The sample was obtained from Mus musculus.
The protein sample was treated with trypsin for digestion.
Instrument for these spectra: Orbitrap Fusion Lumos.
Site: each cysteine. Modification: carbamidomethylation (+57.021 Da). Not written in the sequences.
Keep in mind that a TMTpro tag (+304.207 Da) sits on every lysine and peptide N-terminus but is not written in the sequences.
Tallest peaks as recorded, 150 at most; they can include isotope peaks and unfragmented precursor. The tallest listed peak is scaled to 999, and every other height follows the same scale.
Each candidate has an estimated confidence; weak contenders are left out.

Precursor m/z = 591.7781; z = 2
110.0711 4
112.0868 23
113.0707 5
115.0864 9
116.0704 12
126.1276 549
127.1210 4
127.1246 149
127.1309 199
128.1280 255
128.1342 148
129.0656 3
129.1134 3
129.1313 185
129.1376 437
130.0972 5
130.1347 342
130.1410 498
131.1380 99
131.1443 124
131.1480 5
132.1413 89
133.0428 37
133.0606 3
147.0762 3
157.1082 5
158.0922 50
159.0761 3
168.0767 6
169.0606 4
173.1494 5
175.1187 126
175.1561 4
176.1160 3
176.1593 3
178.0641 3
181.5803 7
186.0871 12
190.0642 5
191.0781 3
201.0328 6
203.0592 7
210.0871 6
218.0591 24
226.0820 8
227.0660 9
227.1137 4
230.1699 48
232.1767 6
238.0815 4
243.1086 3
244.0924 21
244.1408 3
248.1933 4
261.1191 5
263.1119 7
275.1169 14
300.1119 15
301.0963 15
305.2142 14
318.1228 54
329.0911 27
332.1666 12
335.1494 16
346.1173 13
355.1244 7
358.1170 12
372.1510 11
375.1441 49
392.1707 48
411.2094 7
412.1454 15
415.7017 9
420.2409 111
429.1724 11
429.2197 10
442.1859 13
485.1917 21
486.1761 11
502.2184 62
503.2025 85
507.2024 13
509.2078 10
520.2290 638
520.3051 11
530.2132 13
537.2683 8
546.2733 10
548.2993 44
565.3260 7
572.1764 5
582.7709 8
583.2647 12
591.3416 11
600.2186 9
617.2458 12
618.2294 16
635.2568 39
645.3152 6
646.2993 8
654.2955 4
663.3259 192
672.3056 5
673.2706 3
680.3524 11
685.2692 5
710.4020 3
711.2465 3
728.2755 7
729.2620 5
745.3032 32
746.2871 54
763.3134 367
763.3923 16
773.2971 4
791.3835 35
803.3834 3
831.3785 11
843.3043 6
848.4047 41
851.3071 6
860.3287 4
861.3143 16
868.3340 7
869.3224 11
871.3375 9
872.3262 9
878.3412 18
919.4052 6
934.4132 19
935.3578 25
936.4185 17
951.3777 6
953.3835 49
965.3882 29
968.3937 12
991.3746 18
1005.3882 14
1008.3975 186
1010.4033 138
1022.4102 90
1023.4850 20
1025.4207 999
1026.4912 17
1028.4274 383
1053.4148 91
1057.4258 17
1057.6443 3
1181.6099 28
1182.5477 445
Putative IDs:
  DQDQGCR (prob. 0.99)
Chemical formula: C39[13C]7H76N14[15N]2O18S | Precursor mass error: -0.3 ppm | Matched intensity: 67% | Cleavages seen: 6 of 6 | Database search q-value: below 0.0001 | Residues the ladder does not order: none
Peaks accounted for: 112.0868 imm(R-NH3), 126.1276 tag reporter, 127.1210 tag reporter, 127.1246 tag reporter, 127.1309 tag reporter, 128.1280 tag reporter, 128.1342 tag reporter, 129.1134 imm(R), 129.1313 tag reporter, 129.1376 tag reporter, 130.1347 tag reporter, 130.1410 tag reporter, 131.1380 tag reporter, 131.1443 tag reporter, 131.1480 tag reporter, 132.1413 tag reporter, 133.0428 imm(C(cam)), 157.1082 y1-H2O, 158.0922 y1-NH3, 175.1187 y1, 305.2142 tag ion, 318.1228 y2-NH3, 335.1494 y2, 346.1173 int(QGC), 372.1510 int(QDQ), 375.1441 y3-NH3, 392.1707 y3, 420.2409 b1, 429.1724 int(QDQG), 502.2184 y4-H2O, 503.2025 y4-NH3, 520.2290 y4, 520.3051 a2, 548.2993 b2, 582.7709 parent-H2O²⁺, 583.2647 parent-NH3²⁺, 617.2458 y5-H2O, 618.2294 y5-NH3, 635.2568 y5, 645.3152 b3-H2O, 646.2993 b3-NH3, 663.3259 b3, 745.3032 y6-H2O, 746.2871 y6-NH3, 763.3134 y6, 763.3923 a4, 791.3835 b4, 831.3785 b5-NH3, 848.4047 b5, 1182.5477 parent